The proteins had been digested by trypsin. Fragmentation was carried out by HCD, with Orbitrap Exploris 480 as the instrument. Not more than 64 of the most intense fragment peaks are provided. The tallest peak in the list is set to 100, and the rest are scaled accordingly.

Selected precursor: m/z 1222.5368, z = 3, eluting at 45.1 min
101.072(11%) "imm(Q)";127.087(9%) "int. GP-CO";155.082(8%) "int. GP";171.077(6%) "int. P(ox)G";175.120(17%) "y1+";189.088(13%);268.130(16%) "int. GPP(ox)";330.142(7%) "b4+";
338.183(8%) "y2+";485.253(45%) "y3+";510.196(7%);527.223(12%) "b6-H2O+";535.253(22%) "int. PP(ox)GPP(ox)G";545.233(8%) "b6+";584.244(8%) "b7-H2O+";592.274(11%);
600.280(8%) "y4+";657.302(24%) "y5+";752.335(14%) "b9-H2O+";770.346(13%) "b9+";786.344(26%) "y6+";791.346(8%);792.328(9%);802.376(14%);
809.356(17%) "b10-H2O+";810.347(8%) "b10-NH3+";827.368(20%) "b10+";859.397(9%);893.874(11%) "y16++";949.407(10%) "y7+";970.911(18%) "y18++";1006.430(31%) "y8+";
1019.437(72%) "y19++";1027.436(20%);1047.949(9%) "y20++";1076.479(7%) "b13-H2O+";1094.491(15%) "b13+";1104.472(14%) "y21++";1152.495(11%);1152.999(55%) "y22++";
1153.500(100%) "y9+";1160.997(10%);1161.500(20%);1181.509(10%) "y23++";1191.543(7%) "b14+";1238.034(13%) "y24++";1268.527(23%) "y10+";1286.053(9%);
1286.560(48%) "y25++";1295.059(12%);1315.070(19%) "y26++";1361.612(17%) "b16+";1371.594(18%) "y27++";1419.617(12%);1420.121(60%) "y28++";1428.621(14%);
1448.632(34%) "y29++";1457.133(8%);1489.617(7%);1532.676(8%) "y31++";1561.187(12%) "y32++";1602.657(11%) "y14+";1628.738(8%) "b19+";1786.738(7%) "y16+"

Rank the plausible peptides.
GSQGSQGPAGPP(ox)GPP(ox)GPP(ox)GPPGPSGGGYDFGYEGDFYR
Est. probability: 0.85
Not ruled out: none found